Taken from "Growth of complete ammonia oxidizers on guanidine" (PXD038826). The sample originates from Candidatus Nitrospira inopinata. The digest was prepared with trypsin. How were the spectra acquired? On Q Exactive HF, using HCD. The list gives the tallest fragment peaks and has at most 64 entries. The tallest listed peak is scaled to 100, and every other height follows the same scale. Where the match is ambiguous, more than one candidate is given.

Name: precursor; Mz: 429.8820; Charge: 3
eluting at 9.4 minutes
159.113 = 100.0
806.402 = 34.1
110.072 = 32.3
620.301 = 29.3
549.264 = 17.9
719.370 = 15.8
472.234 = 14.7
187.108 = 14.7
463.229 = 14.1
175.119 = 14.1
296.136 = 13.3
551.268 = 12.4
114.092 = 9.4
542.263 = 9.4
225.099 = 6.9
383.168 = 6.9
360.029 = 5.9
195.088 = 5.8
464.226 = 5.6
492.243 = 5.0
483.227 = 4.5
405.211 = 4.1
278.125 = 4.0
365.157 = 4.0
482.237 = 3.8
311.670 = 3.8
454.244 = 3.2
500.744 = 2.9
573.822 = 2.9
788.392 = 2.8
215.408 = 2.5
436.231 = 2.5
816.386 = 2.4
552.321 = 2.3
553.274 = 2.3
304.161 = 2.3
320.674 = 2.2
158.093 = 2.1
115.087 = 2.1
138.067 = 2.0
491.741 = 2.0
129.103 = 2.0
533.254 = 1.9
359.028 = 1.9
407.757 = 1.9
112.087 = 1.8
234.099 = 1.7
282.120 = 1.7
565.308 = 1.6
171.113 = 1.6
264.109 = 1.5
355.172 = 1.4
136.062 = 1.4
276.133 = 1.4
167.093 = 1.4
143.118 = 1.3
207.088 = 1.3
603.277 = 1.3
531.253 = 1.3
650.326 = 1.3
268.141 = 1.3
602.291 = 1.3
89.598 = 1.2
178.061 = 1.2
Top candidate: SVTGHSVAGSTER
Chance of being right: 99%
Next best: none found
Modified residues: none | Calculated mass: 1286.6215 Da | Precursor error: +2.1 ppm | Matched intensity: 86% | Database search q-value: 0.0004 | Protein's organism: Candidatus Nitrospira | Neutral mass: 1286.624 Da | Residues the ladder does not order: S1-V2
Interpreted peaks:
159.113 = 100.0 "a2"
806.402 = 34.1 "y8"
110.072 = 32.3 "immonium H"
620.301 = 29.3 "y6"
549.264 = 17.9 "y5"
719.370 = 15.8 "y7"
472.234 = 14.7 "y9++"
187.108 = 14.7 "b2"
463.229 = 14.1 "y9-H2O++"
175.119 = 14.1 "y1"
296.136 = 13.3 "internal-TGH"
551.268 = 12.4 "y11++"
114.092 = 9.4 "?"
542.263 = 9.4 "y11-H2O++"
225.099 = 6.9 "internal-HS"
383.168 = 6.9 "internal-TGHS"
360.029 = 5.9 "?"
195.088 = 5.8 "internal-GH"
464.226 = 5.6 "b5-H2O"
492.243 = 5.0 "y4"
483.227 = 4.5 "?"
405.211 = 4.1 "y3"
278.125 = 4.0 "internal-TGH-H2O"
365.157 = 4.0 "?"
482.237 = 3.8 "b5"
311.670 = 3.8 "?"
454.244 = 3.2 "a5"
500.744 = 2.9 "y10++"
573.822 = 2.9 "?"
788.392 = 2.8 "y8-H2O"
215.408 = 2.5 "?"
436.231 = 2.5 "?"
816.386 = 2.4 "?"
552.321 = 2.3 "?"
553.274 = 2.3 "?"
304.161 = 2.3 "y2"
320.674 = 2.2 "?"
158.093 = 2.1 "y1-NH3"
115.087 = 2.1 "?"
138.067 = 2.0 "?"
491.741 = 2.0 "y10-H2O++"
129.103 = 2.0 "?"
533.254 = 1.9 "?"
359.028 = 1.9 "?"
407.757 = 1.9 "?"
112.087 = 1.8 "immonium R-NH3"
234.099 = 1.7 "?"
282.120 = 1.7 "internal-GHS"
565.308 = 1.6 "?"
171.113 = 1.6 "internal-VA"
264.109 = 1.5 "internal-GHS-H2O"
355.172 = 1.4 "?"
136.062 = 1.4 "?"
276.133 = 1.4 "b6-H2O++"
167.093 = 1.4 "internal-GH-CO"
143.118 = 1.3 "internal-VA-CO"
207.088 = 1.3 "internal-HS-H2O"
603.277 = 1.3 "y6-NH3"
531.253 = 1.3 "y5-H2O"
650.326 = 1.3 "b7-H2O"
268.141 = 1.3 "?"
602.291 = 1.3 "y6-H2O"
89.598 = 1.2 "?"
178.061 = 1.2 "?"